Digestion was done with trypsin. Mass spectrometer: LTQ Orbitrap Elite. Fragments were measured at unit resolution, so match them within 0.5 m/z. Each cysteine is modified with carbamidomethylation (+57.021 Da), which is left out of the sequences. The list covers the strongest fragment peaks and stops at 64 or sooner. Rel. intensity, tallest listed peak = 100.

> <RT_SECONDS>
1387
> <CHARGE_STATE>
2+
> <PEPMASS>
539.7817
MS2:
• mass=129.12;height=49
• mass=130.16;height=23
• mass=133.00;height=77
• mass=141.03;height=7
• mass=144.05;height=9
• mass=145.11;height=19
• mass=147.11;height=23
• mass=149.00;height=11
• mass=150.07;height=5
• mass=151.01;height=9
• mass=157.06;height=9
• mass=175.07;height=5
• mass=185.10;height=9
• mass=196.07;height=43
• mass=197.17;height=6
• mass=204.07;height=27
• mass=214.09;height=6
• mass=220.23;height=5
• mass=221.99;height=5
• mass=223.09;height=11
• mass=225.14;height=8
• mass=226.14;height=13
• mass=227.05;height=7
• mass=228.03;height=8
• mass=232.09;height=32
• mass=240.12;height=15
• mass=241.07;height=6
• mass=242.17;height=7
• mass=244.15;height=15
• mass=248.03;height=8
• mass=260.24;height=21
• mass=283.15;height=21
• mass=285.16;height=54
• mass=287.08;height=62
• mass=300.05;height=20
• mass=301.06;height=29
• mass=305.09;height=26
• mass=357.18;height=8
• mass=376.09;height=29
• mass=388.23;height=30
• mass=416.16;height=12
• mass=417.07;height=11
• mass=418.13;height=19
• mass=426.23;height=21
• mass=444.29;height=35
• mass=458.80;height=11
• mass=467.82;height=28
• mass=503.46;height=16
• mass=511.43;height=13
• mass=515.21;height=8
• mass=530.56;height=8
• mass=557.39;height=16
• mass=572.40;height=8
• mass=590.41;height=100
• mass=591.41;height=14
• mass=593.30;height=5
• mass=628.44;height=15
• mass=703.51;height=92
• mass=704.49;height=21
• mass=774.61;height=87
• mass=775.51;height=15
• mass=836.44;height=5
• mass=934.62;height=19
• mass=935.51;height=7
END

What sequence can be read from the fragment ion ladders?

For precursor m/z 539.7817 and charge 2+: neutral mass 1077.549 Da.

Take water plus a proton (19.018) as the start and read the y series from the C-terminus:
y1 147.11: +128.09 = K/Q
y2 260.24: +113.13 = L/I
y3 388.23: +127.99 = K/Q
y4 503.46: +115.23 = D
y5 590.41: +86.95 = S
y6 703.51: +113.10 = L/I
y7 774.61: +71.10 = A
y8 934.62: +160.01 = C(+57.02)
Spacing between the final y ion and MH+: 143.94 = a gap that fits G + S (order open)

b-ion series, N-terminus onward, starting at 1.007 (a proton):
b2 145.11: +144.10 = a gap that fits G + S (order open)
b3 305.09: +159.98 = C(+57.02)
b4 376.09: +71.00 = A

From these steps alone: [gap 144.10]CALSD(K/Q)L(K/Q). L = Leu or Ile.

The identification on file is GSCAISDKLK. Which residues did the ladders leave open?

GS accounts for the 144.10 gap (calc. 144.053).
Whole peptide: calculated 1077.549 Da, measured 1077.549.

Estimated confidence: 99%
Fragment matches:
129.12	y(1)-18
145.11	b(2)
147.11	y(1)
242.17	y(2)-18
260.24	y(2)
287.08	b(3)-18
305.09	b(3)
376.09	b(4)
388.23	y(3)
467.82	y(8)(2+)
503.46	y(4)
511.43	y(9)(2+)
572.40	y(5)-18
590.41	y(5)
591.41	y(5) isotope
703.51	y(6)
704.49	y(6) isotope
774.61	y(7)
775.51	y(7) isotope
934.62	y(8)
935.51	y(8) isotope